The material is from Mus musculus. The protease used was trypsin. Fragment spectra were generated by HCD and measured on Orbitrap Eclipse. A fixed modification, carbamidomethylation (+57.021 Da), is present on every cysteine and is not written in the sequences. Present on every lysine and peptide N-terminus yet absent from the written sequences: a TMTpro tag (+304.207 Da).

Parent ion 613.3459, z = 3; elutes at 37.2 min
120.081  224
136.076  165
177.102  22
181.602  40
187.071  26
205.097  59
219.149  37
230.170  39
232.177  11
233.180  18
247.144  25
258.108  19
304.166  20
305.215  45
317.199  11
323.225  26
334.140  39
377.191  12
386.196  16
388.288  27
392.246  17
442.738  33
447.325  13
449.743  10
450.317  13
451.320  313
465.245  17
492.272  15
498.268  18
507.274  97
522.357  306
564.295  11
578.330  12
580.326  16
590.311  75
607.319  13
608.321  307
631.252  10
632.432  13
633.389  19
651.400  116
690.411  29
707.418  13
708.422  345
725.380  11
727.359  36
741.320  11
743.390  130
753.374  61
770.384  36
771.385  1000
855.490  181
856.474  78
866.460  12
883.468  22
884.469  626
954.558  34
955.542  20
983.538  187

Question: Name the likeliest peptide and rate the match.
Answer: SDTYIVFGEAK 99%

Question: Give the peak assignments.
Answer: 120.081: imm(F), 136.076: imm(Y), 177.102: int(FG-CO), 187.071: int(GE), 205.097: int(FG), 219.149: int(VF-CO), 247.144: int(VF), 258.108: int(GEA), 304.166: int(VFG), 305.215: tag ion, 317.199: y3-H2O^2+, 334.140: int(FGE), 392.246: b1, 451.320: y1, 507.274: b2, 522.357: y2, 580.326: a3, 590.311: b3-H2O, 608.321: b3, 633.389: y3-H2O, 651.400: y3, 690.411: y4-H2O, 708.422: y4, 743.390: a4, 753.374: b4-H2O, 771.385: b4, 855.490: y5, 856.474: a5, 866.460: b5-H2O, 884.469: b5, 954.558: y6, 955.542: a6, 983.538: b6

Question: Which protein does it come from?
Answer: Nascent polypeptide-associated complex subunit alpha (Naca, Q60817), residues 117 to 127.

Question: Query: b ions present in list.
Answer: b1, b2, b3, b4, b5 and b6.

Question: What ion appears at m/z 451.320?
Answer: m/z 451.320 represents y1, namely the last residue (K), charge 1+.

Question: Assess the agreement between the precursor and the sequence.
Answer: The deviation from the calculated m/z of 613.3446 is +2.2 ppm.